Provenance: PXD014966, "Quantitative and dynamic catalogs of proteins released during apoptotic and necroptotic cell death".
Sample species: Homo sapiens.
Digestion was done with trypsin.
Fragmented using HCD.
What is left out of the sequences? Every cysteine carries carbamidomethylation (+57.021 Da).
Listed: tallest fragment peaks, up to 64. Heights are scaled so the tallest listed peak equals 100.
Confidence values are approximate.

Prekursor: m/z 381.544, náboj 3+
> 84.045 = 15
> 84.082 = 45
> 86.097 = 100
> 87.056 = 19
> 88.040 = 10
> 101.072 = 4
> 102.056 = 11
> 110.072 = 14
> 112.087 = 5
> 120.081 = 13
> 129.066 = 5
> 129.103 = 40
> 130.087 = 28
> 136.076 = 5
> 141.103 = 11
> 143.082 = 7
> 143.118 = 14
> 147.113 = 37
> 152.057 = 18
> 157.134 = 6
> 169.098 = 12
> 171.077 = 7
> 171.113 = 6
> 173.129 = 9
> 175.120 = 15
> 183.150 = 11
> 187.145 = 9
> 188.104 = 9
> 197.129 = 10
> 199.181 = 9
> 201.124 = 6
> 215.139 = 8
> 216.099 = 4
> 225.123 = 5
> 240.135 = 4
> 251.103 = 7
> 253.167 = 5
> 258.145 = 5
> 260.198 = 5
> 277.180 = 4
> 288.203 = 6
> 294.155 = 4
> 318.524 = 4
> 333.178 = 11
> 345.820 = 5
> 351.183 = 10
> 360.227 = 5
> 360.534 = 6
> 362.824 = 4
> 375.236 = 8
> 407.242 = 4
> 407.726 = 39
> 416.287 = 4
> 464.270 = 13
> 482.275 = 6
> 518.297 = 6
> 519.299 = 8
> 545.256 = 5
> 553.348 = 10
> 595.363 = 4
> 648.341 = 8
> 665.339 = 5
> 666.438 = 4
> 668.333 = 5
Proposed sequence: NTLIRPDGEK (0.99)
Modified residues: none; Calculated mass: 1141.6091 Da; Share of listed intensity explained: 56%; Backbone bonds with an ion: 6 of 9; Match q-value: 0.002; Protein match: Large ribosomal subunit protein uL23 (RPL23A, P62750); Protein positions: 125-134; Organism: Homo sapiens; Observed mass: 1141.610 Da; Termini: one end was not made by the enzyme; Residues the ladder does not order: N1-T2, P6-D7, G8-E9
Annotation:
86.097	imm(L/I)
84.082	imm(K-NH3)
129.103	y1-H2O
407.726	y7^2
147.113	y1
130.087	y1-NH3
87.056	a1
84.045	imm(E-H2O)
464.270	y8^2
102.056	imm(E)
333.178	y3
351.183	y6^2
88.040	imm(D)
188.104	a2
482.275	internal-IRPD
545.256	y5
258.145	y2-H2O
112.087	imm(R-NH3)
216.099	b2